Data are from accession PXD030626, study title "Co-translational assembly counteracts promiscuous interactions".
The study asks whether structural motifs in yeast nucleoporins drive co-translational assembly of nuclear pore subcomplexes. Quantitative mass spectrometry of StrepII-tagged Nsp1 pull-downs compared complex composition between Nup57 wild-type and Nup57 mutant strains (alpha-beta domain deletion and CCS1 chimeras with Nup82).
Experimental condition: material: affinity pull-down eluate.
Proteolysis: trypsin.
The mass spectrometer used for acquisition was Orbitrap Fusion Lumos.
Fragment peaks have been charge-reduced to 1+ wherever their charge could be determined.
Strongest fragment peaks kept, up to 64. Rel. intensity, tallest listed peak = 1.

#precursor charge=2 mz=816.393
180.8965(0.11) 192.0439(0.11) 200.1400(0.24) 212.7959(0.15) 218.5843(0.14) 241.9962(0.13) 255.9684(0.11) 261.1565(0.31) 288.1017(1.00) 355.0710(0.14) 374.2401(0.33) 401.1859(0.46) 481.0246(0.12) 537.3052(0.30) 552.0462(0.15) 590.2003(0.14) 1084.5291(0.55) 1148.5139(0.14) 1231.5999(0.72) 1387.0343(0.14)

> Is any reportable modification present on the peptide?
Yes; acetylation on the N-terminus.

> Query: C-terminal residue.
It is lysine (K).

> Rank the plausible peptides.
  [Acetyl]-MNLFDVADFYINK - very high, 99%

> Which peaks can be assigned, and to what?
261.1565 = y_2; 288.1017 = b_2; 374.2401 = y_3; 401.1859 = b_3; 537.3052 = y_4; 1084.5291 = y_9; 1231.5999 = y_10

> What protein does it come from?
Vacuolar protein sorting-associated protein 45 (VPS45, P38932), residues 1 to 13.

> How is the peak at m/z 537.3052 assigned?
What appears at m/z 537.3052 is y_4, namely the last 4 residues (YINK), charge 1+.

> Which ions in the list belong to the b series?
b2 and b3.